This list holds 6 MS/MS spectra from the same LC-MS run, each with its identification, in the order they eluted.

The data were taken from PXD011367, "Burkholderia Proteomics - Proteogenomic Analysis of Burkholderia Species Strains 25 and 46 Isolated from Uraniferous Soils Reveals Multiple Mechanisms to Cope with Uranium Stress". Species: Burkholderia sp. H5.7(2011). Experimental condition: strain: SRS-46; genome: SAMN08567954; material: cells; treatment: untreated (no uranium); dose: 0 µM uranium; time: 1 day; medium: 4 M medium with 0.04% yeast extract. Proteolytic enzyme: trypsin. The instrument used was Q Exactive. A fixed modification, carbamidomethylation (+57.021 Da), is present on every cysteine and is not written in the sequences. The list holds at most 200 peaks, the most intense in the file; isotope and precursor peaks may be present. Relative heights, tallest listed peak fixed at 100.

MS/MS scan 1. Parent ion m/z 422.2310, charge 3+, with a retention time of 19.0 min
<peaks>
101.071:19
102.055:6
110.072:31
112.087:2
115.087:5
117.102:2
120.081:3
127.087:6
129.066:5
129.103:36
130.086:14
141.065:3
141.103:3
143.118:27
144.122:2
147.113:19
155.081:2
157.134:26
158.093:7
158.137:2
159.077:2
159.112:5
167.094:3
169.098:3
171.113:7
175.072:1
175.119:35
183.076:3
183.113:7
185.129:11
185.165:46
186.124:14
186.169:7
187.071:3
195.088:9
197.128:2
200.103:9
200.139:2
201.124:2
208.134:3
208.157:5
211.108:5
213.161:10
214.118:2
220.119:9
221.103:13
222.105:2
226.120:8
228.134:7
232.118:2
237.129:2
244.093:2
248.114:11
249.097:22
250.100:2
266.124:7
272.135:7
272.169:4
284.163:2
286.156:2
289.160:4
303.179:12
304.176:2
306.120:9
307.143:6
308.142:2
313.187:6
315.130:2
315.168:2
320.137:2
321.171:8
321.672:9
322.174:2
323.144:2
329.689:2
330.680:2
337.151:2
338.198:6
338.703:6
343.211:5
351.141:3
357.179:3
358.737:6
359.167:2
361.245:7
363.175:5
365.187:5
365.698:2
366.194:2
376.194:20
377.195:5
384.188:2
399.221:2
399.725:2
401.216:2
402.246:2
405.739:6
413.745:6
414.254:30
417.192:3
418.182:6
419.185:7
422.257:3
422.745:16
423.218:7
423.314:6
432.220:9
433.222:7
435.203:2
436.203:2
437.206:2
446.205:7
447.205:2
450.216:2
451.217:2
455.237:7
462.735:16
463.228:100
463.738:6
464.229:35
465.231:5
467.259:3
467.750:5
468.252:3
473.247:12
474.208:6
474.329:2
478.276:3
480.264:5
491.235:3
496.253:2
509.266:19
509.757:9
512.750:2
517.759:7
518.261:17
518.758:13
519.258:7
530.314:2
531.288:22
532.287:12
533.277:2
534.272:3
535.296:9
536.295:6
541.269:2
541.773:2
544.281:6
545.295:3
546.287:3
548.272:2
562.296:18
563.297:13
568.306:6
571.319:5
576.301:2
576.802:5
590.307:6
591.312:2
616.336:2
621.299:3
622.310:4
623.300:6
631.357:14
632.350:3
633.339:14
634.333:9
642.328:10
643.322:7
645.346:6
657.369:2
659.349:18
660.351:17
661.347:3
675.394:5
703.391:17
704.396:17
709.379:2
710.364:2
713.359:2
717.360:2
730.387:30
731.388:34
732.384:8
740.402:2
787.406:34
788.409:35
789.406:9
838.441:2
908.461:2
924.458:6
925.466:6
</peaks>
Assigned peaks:
- imm. Q, 101.071
- imm. H, 110.072
- imm. R-NH3, 112.087
- y1-NH3, 158.093
- y1, 175.119
- a2, 185.165
- a2 M+1, 186.169
- b2, 213.161
- internal GPA, 226.120
- y4++, 232.118
- y2-NH3, 272.135
- y2, 289.160
- internal QHG, 323.144
- y7-NH3++, 357.179
- y3-NH3, 359.167
- internal HGPA, 363.175
- y7++, 365.698
- y3, 376.194
- y3 M+1, 377.195
- y4-NH3, 446.205
- y4-NH3 M+1, 447.205
- y9++, 462.735
- y4, 463.228
- y4 M+1, 464.229
- y4 M+2, 465.231
- b4, 478.276
- y10-H2O++, 517.759
- y10-NH3++, 518.261
- y10-NH3++ M+1, 518.758
- y10-NH3++ M+2, 519.258
- b5, 535.296
- b5 M+1, 536.295
- y5-H2O, 544.281
- y5, 562.296
- y5 M+1, 563.297
- y11++, 576.301
- b6, 632.350
- y6, 633.339
- a7, 675.394
- b7, 703.391
- y7-NH3, 713.359
- y7, 730.387
- y8, 787.406
- y9, 924.458
- y9 M+1, 925.466
Best candidate: LVQHGPAVSSNR - 99%
Elemental formula: C53H89N19O17; Monoisotopic mass: 1263.6684 Da; Precursor mass error: +2.2 ppm; Bonds covered: 11 of 11; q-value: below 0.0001

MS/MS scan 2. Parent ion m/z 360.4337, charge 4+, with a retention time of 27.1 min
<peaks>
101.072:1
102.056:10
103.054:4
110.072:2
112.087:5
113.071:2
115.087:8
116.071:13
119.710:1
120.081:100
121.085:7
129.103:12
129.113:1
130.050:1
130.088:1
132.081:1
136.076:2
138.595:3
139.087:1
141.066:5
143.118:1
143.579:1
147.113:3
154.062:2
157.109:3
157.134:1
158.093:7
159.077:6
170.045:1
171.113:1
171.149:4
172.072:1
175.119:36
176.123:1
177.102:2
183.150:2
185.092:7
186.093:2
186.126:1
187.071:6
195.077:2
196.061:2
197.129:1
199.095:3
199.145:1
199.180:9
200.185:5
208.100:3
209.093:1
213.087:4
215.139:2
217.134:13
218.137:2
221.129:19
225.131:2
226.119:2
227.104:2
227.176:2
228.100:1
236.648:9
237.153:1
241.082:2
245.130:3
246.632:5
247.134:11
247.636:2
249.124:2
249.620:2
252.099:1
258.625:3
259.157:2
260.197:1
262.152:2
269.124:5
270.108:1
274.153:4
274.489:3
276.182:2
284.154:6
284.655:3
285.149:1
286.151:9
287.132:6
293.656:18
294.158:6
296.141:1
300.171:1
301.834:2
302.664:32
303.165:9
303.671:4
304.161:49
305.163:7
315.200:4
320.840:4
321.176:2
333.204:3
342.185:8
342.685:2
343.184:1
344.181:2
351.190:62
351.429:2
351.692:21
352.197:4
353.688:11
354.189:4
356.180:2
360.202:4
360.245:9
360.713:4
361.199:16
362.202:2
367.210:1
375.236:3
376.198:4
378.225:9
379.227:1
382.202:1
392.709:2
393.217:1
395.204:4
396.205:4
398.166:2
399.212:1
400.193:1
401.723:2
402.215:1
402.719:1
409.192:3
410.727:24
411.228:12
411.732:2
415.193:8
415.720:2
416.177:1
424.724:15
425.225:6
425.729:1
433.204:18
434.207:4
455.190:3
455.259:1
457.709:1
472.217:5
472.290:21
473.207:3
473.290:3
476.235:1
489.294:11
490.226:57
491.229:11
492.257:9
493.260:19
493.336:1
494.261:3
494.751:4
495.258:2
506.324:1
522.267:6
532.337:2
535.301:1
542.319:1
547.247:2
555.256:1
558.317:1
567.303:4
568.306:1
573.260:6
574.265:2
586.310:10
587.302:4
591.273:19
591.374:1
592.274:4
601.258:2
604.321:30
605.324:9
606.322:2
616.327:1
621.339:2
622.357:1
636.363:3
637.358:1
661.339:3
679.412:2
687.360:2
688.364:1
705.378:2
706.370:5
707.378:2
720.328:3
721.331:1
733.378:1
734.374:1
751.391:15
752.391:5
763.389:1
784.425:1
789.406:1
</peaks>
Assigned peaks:
- imm. E, 102.056
- imm. R-NH3, 112.087
- imm. F, 120.081
- imm. F M+1, 121.085
- a1, 129.113
- internal TG-H2O, 141.066
- y2-H2O++, 143.579
- y1-H2O, 157.109
- y1-NH3, 158.093
- internal TG, 159.077
- y1, 175.119
- y1 M+1, 176.123
- internal DP-CO, 185.092
- internal GE, 187.071
- y3-H2O++, 208.100
- internal DP, 213.087
- internal PF-CO, 217.134
- internal PF-CO M+1, 218.137
- internal FT-CO, 221.129
- internal PF, 245.130
- internal FT, 249.124
- a2, 276.182
- y2-H2O, 286.151
- y2-NH3, 287.132
- b5-H2O++, 293.656
- b5-H2O++ M+1, 294.158
- y5++, 296.141
- b5++, 302.664
- b5++ M+1, 303.165
- y2, 304.161
- y2 M+1, 305.163
- a3, 333.204
- b6-H2O++, 342.185
- b6-H2O++ M+1, 342.685
- b6-H2O++ M+2, 343.184
- b6++, 351.190
- b6++ M+1, 351.692
- b6++ M+2, 352.197
- precursor-NH3++++, 356.180
- y7-H2O++, 409.192
- y3-H2O, 415.193
- b7-H2O++, 415.720
- y3-NH3, 416.177
- b7++, 424.724
- b7++ M+1, 425.225
- b7++ M+2, 425.729
- y3, 433.204
- y3 M+1, 434.207
- y4-H2O, 472.217
- b4, 489.294
- y4, 490.226
- y4 M+1, 491.229
- b9-H2O++, 494.751
- b9-H2O++ M+1, 495.258
- y5-H2O, 573.260
- y5-H2O M+1, 574.265
- b5-H2O, 586.310
- y5, 591.273
- y5 M+1, 592.274
- b5, 604.321
- b5 M+1, 605.324
- b5 M+2, 606.322
- y6-H2O, 720.328
- y6-H2O M+1, 721.331
Best candidate: RFGKDPFTGEER - 99%
Elemental formula: C63H95N19O20; Monoisotopic mass: 1437.7001 Da; Precursor mass error: +3.9 ppm; Bonds covered: 8 of 11; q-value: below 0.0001

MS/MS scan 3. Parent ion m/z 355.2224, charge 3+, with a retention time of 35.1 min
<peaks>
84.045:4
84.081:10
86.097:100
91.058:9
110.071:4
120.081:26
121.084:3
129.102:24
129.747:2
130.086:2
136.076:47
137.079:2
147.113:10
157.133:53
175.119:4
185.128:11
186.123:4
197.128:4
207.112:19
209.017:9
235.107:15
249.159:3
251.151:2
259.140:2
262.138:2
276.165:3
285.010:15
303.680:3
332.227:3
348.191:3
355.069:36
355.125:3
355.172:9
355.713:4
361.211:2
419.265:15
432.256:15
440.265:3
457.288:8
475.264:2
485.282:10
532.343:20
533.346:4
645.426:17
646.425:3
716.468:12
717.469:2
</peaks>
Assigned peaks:
- imm. K-NH3, 84.081
- imm. L/I, 86.097
- y1-H2O, 129.102
- y1-NH3, 130.086
- imm. Y, 136.076
- imm. Y M+1, 137.079
- y1, 147.113
- a2, 157.133
- b2, 185.128
- internal GK, 186.123
- internal YA-CO, 207.112
- internal YA, 235.107
- y3, 332.227
- b3, 348.191
- y4, 419.265
- y8++, 440.265
- y5, 532.343
- y5 M+1, 533.346
- y6, 645.426
- y6 M+1, 646.425
- y7, 716.468
- y7 M+1, 717.469
Best candidate: AIYAILSGKK - 99%
Elemental formula: C50H86N12O13; Monoisotopic mass: 1062.6437 Da; Precursor mass error: +1.5 ppm; Bonds covered: 7 of 9; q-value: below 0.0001

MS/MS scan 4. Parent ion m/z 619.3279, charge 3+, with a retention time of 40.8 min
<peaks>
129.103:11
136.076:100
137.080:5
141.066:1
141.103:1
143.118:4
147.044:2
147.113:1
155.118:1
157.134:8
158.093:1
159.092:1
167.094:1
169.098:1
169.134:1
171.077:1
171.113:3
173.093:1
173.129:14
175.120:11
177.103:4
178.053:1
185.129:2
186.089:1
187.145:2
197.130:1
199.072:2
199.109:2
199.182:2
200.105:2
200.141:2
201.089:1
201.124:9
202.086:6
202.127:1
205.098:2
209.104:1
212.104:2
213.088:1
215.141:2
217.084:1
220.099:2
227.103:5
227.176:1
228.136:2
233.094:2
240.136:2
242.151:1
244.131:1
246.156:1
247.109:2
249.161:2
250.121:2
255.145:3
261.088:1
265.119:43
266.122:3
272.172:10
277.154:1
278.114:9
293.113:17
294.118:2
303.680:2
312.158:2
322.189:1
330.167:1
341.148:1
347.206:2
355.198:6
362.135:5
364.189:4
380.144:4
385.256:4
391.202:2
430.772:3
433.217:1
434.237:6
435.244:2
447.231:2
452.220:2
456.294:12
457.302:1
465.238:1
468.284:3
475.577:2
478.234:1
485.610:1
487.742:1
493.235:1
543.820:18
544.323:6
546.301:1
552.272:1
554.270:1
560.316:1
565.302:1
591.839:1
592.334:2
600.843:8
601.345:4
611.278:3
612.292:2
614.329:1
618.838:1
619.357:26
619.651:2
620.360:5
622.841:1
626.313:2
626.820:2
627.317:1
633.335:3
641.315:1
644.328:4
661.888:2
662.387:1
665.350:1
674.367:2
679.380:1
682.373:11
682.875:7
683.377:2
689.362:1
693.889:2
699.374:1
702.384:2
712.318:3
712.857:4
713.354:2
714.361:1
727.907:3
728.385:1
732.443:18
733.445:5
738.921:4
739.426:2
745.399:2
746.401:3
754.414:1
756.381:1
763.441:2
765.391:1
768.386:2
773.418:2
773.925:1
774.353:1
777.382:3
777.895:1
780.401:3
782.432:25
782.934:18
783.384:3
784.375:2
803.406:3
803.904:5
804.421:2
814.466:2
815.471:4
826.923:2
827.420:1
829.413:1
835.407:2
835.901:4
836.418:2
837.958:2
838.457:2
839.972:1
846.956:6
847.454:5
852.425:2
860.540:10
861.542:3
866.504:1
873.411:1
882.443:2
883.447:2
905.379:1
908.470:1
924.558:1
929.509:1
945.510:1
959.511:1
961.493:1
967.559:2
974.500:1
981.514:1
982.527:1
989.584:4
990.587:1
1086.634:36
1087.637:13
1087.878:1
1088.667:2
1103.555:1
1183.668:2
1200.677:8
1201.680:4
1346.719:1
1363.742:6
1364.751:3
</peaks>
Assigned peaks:
- imm. Y, 136.076
- imm. Y M+1, 137.080
- internal AI-CO, 157.134
- y1-NH3, 158.093
- internal SI-CO, 173.129
- y1, 175.120
- internal AI, 185.129
- internal ES-H2O, 199.072
- internal PE-CO, 199.109
- internal SI, 201.124
- internal SI M+1, 202.127
- internal NP, 212.104
- internal ES, 217.084
- internal PE, 227.103
- internal IY-CO, 249.161
- internal YN-CO, 250.121
- y2-NH3, 255.145
- a2, 265.119
- a2 M+1, 266.122
- y2, 272.172
- internal IY, 277.154
- internal YN, 278.114
- b2, 293.113
- b2 M+1, 294.118
- internal ESI-H2O, 312.158
- internal ESI, 330.167
- internal NPE, 341.148
- internal PEK, 355.198
- b3-H2O, 362.135
- internal SIY, 364.189
- b3, 380.144
- y3, 385.256
- internal IYN, 391.202
- y7++, 430.772
- y4, 456.294
- y4 M+1, 457.302
- a4, 465.238
- internal PEKL, 468.284
- internal SIYN, 478.234
- b4, 493.235
- y9++, 543.820
- y9++ M+1, 544.323
- y10-H2O++, 591.839
- y10-NH3++, 592.334
- y10++, 600.843
- y10++ M+1, 601.345
- y11++, 682.373
- y11++ M+1, 682.875
- y11++ M+2, 683.377
- internal PEKLYA, 702.384
- y6, 732.443
- y6 M+1, 733.445
- y12++, 738.921
- y12++ M+1, 739.426
- y13++, 782.432
- y13++ M+1, 782.934
- y14++, 846.956
- y14++ M+1, 847.454
- y7, 860.540
- y7 M+1, 861.542
- y8, 989.584
- y8 M+1, 990.587
- y9, 1086.634
- y9 M+1, 1087.637
- y10, 1200.677
- y10 M+1, 1201.680
- y11-NH3, 1346.719
- y11, 1363.742
- y11 M+1, 1364.751
Best candidate: YESIYNPEKLYAIPR - 99%
Elemental formula: C87H130N20O25; Monoisotopic mass: 1854.9516 Da; Precursor mass error: +5.5 ppm; Bonds covered: 13 of 14; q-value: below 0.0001

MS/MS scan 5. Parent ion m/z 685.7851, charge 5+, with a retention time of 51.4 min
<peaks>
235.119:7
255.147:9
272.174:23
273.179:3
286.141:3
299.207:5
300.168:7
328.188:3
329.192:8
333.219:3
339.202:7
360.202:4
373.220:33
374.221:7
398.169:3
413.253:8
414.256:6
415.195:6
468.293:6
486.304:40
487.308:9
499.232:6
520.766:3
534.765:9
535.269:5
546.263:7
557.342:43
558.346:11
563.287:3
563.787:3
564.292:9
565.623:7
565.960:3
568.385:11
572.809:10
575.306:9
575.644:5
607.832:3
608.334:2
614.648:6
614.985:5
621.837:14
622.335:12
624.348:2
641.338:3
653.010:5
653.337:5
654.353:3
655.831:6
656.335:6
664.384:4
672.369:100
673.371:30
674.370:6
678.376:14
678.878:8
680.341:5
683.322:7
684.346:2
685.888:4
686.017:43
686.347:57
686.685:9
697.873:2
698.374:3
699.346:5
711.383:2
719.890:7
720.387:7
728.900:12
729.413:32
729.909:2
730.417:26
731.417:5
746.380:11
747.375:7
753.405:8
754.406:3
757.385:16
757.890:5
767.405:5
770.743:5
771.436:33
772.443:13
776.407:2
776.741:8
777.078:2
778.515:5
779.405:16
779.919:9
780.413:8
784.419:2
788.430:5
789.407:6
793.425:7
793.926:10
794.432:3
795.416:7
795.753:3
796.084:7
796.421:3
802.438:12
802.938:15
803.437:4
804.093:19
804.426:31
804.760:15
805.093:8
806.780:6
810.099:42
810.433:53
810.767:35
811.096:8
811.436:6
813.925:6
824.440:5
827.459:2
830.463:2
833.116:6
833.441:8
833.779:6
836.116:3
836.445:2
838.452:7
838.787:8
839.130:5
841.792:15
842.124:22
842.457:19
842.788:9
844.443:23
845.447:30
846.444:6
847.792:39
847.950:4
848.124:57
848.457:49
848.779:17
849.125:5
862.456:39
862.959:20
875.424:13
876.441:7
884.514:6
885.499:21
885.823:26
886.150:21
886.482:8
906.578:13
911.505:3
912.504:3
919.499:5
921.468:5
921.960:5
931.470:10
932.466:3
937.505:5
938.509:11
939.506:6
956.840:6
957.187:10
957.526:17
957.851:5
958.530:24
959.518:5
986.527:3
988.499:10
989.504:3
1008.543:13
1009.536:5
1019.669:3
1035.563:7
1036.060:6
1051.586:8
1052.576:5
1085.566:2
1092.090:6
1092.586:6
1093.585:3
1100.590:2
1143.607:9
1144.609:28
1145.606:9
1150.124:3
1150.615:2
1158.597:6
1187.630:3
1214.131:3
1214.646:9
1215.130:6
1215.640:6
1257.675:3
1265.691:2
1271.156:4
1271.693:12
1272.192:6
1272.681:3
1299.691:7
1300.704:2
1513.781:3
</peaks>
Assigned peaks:
- internal PH, 235.119
- y2-NH3, 255.147
- y2, 272.174
- y2 M+1, 273.179
- internal VDA, 286.141
- b3, 299.207
- internal LVD, 328.188
- b4-NH3, 339.202
- y3, 373.220
- y3 M+1, 374.221
- internal PGNE, 398.169
- y4-H2O, 468.293
- y4, 486.304
- y4 M+1, 487.308
- y5, 557.342
- y5 M+1, 558.346
- b13++, 621.837
- b13++ M+1, 622.335
- b7, 624.348
- y6-H2O, 654.353
- y6, 672.369
- y6 M+1, 673.371
- y6 M+2, 674.370
- b14++, 678.376
- b14++ M+1, 678.878
- b15-H2O++, 719.890
- b15-NH3++, 720.387
- b15++, 728.900
- b8, 753.405
- b8 M+1, 754.406
- y7, 771.436
- y7 M+1, 772.443
- b23+++, 776.407
- b16-H2O++, 793.425
- b16-NH3++, 793.926
- b16-NH3++ M+1, 794.432
- b16++, 802.438
- b16++ M+1, 802.938
- b16++ M+2, 803.437
- b24+++, 810.099
- b24+++ M+1, 810.433
- b24+++ M+2, 810.767
- b24+++ M+3, 811.096
- b9, 824.440
- b25+++, 847.792
- b25+++ M+1, 848.124
- b25+++ M+2, 848.457
- y8, 884.514
- b26+++, 885.499
- y17++, 911.505
- b10-H2O, 919.499
- b10, 937.505
- b28+++, 956.840
- b11, 1008.543
- y19++, 1035.563
- y19++ M+1, 1036.060
- b24++, 1214.646
Best candidate: KVAGPGNEALAPHLTFPGNRPTTTLLVDALTPR - 99%
Elemental formula: C153H250N44O45; Monoisotopic mass: 3423.8627 Da; Precursor mass error: +7.7 ppm; Bonds covered: 19 of 32; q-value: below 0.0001
Further peaks fit a co-eluting peptide: LLWLDPTVDGLK/2 at m/z 685.39, with b3 413.253, y7 729.413, y8 844.443, y9 957.526, y10 1143.607

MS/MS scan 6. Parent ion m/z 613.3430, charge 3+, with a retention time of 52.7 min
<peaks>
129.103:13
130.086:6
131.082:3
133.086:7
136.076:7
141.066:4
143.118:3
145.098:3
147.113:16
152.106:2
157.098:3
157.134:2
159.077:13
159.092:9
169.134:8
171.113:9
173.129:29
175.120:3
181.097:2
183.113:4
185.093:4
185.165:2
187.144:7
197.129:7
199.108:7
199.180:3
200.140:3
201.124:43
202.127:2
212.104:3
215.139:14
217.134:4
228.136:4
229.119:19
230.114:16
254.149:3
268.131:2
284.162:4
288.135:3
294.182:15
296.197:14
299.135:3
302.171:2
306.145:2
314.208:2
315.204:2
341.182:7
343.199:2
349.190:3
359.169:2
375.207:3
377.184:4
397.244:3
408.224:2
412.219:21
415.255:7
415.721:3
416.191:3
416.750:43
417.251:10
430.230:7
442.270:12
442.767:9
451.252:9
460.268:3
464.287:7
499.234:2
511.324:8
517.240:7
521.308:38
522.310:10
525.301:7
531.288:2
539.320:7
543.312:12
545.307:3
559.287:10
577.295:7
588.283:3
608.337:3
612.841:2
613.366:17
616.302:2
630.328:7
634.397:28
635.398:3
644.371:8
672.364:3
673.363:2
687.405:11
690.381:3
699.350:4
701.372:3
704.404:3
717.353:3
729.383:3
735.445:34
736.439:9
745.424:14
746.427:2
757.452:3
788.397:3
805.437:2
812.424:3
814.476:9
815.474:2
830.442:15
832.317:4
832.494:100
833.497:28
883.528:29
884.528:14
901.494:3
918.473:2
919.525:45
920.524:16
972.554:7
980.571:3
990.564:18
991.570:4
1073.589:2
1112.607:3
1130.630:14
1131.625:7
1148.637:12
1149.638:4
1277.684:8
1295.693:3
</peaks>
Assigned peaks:
- y1-H2O, 129.103
- y1-NH3, 130.086
- internal TG-CO, 131.082
- internal TG-H2O, 141.066
- internal LG-CO, 143.118
- y1, 147.113
- internal SP-CO, 157.098
- internal TG, 159.077
- internal LG, 171.113
- a2, 173.129
- internal PT-H2O, 181.097
- b2-H2O, 183.113
- internal SP, 185.093
- internal LT-CO, 187.144
- internal LT-H2O, 197.129
- internal PT, 199.108
- b2, 201.124
- b2 M+1, 202.127
- internal TGA-H2O, 212.104
- internal LT, 215.139
- internal LGG, 228.136
- internal TGA, 230.114
- internal SLT-H2O, 284.162
- internal FGT-H2O, 288.135
- y2, 294.182
- b3-H2O, 296.197
- internal SLT, 302.171
- internal FGT, 306.145
- b3, 314.208
- internal LTGA, 343.199
- internal TGAF, 377.184
- b4-H2O, 397.244
- b4, 415.255
- y8++, 416.750
- y8++ M+1, 417.251
- y9++, 460.268
- y4, 464.287
- y5, 521.308
- y5 M+1, 522.310
- b6-H2O, 525.301
- internal PTLGGL, 539.320
- b6, 543.312
- y6, 634.397
- y6 M+1, 635.398
- b7-H2O, 672.364
- b7-H2O M+1, 673.363
- b7, 690.381
- y7, 735.445
- y8-H2O, 814.476
- y8-H2O M+1, 815.474
- b9-H2O, 830.442
- y8, 832.494
- y8 M+1, 833.497
- y9, 919.525
- y9 M+1, 920.524
- y10-H2O, 972.554
- y10, 990.564
- y10 M+1, 991.570
- y11-H2O, 1073.589
- y12-H2O, 1130.630
- y12-H2O M+1, 1131.625
- y12, 1148.637
- y12 M+1, 1149.638
- y13-H2O, 1277.684
- y13, 1295.693
Best candidate: ISLTGAFGTASPTLGGLFK - 99%
Elemental formula: C85H136N20O25; Monoisotopic mass: 1836.9985 Da; Precursor mass error: +4.7 ppm; Bonds covered: 14 of 18; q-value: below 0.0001